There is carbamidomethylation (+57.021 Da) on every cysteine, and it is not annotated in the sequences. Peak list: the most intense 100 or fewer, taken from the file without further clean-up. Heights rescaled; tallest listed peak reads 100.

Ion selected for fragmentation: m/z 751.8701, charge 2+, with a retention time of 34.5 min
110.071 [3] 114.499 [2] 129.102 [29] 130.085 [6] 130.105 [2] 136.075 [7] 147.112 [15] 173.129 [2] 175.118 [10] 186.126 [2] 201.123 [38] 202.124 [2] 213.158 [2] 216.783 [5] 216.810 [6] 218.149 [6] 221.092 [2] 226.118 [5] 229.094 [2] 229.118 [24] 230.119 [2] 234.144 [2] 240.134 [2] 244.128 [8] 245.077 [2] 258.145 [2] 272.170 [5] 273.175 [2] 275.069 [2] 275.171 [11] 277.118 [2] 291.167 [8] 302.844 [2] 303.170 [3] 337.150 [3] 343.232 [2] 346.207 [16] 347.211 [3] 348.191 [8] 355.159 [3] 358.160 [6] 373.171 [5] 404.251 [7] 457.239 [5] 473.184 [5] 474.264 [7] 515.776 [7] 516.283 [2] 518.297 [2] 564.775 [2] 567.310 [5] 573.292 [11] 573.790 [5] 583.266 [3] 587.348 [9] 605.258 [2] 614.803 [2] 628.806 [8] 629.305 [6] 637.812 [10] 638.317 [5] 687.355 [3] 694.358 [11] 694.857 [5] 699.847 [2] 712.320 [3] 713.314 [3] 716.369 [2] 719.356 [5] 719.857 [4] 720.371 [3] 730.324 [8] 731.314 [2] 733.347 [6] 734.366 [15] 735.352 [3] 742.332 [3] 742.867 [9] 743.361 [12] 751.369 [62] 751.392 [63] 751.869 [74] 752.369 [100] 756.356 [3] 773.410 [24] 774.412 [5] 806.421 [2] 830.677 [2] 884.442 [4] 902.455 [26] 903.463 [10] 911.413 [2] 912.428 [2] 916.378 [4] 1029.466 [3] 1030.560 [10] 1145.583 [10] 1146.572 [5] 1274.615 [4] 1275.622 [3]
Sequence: DLEDKEGEIQAGAK - very strong, 99%
Chemical formula: C62H103N17O26 | Bonds covered: 12 of 13 | Protein match: Cytoplasmic dynein 1 intermediate chain 2 (Dync1i2, O88487) | Location: 225-238 | Measured neutral mass: 1501.726 Da
Fragment annotation:
mz,ion
147.112,y1
218.149,y2
275.171,y3
346.207,y4
474.264,y5
587.348,y6
773.410,y8
902.455,y9
1030.560,y10
515.776,y10++
1145.583,y11
573.292,y11++
1274.615,y12
637.812,y12++
694.358,y13++
229.118,b2
358.160,b3
473.184,b4
730.324,b6
916.378,b8
1029.466,b9
129.102,y1-H2O
130.085,y1-NH3
258.145,y3-NH3
457.239,y5-NH3
884.442,y9-H2O
564.775,y11-NH3++
628.806,y12-H2O++
583.266,b5-H2O
712.320,b6-H2O
201.123,a2
742.867,parent-H2O++
743.361,parent-NH3++
751.869,parent++
244.128,int(DK)
245.077,int(ED)
355.159,int(EDK-H2O)
373.171,int(EDK)
130.105,y1-H2O M+1
202.124,a2 M+1
230.119,b2 M+1
347.211,y4 M+1
573.790,y11++ M+1
629.305,y12-H2O++ M+1
638.317,y12++ M+1
694.857,y13++ M+1
752.369,parent++ M+1
774.412,y8 M+1
903.463,y9 M+1
1275.622,y12 M+1

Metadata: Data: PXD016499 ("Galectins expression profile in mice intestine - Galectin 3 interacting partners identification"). The sample analysed here came from Mus musculus. Recorded for this sample: strain: C57BL/6; material: jejunum enterocytes. The proteins had been digested by trypsin. The data were collected using HCD fragmentation.